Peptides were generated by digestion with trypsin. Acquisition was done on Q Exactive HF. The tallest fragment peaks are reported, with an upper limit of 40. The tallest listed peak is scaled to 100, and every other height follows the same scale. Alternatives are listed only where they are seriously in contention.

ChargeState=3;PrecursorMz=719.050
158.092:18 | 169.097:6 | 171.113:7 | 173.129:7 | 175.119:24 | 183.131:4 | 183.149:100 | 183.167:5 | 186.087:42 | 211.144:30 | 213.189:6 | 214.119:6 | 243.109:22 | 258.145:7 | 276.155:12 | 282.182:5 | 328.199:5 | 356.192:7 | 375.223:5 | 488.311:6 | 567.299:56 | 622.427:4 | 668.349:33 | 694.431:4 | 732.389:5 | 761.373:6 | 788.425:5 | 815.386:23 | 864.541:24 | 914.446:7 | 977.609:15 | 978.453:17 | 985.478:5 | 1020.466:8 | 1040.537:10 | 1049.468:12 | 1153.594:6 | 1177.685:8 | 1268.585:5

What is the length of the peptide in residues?
20 amino acid residues.

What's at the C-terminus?
R (arginine).

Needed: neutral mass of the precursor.
The neutral mass is 2154.128 Da, from (m/z − 1.00728) × 3.

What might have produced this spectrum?
1) NAGIKPIIGLEAYM(+15.99)TPGTHR, almost certain, 99%

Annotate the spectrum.
  175.119 y1
  567.299 y5
  668.349 y6
  815.386 y7
  978.453 y8
  1049.468 y9
  186.087 b2
  243.109 b3
  356.192 b4
  694.431 b7
  864.541 b9
  977.609 b10
  1177.685 b12
  914.446 y8-CH4SO
  158.092 a2
  328.199 a4
  171.113 int(GI)
  183.149 int(PI-CO)
  211.144 int(PI)

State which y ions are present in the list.
y1, y5, y6, y7, y8 and y9.